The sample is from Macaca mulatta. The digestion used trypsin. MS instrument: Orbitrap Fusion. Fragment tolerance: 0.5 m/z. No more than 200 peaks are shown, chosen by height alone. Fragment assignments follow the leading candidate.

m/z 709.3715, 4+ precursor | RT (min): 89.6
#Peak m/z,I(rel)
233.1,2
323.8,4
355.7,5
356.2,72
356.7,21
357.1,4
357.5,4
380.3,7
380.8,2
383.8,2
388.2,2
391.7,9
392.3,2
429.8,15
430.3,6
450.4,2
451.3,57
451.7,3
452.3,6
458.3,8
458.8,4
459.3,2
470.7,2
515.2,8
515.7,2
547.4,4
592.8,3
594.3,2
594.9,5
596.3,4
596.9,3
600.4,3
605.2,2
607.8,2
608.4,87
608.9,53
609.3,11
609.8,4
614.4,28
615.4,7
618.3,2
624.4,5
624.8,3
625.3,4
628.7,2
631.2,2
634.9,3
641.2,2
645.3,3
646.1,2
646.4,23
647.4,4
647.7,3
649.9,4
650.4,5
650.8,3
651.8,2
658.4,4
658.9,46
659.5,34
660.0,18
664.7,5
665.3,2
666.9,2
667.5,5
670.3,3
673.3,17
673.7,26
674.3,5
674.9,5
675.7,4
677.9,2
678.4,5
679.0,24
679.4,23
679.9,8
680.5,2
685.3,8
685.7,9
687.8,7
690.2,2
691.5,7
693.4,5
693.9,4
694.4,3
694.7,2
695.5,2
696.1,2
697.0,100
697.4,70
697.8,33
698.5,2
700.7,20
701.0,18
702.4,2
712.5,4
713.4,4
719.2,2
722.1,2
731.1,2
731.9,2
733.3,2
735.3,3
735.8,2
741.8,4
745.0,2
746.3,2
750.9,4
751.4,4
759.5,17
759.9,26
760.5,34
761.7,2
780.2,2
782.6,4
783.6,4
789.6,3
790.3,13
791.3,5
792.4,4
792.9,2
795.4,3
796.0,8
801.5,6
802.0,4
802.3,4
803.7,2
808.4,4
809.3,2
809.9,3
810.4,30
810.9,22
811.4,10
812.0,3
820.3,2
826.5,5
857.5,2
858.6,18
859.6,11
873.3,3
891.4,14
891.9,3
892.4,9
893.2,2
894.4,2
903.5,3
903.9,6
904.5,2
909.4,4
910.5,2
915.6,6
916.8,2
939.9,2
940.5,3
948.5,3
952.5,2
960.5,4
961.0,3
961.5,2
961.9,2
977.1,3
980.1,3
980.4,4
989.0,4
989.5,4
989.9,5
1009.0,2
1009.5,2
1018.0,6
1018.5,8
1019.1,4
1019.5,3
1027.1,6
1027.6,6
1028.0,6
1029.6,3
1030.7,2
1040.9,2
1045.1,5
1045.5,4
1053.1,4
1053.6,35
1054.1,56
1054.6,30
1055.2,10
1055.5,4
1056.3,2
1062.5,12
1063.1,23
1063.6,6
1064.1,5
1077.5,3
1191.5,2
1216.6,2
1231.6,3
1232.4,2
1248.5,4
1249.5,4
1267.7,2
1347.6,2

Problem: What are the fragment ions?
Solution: 356.2 y3^2, 391.7 y4^2, 429.8 b6^2, 451.3 y1, 547.4 b3, 608.4 b9^2, 614.4 y2, 615.4 y2 13C, 646.4 b4, 647.4 b4 13C, 658.9 b10^2, 759.5 b5, 759.9 y11^2, 782.6 y4, 810.4 y12^2, 858.6 b6, 859.6 b6 13C, 915.6 b7, 940.5 y6, 1053.6 b18-H2O^2, 1062.5 b18^2

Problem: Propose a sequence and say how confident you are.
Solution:
1. [+304.2071]-GQGVLVGNWTGDYQDGTAPYK[+304.2071] (confidence 99%)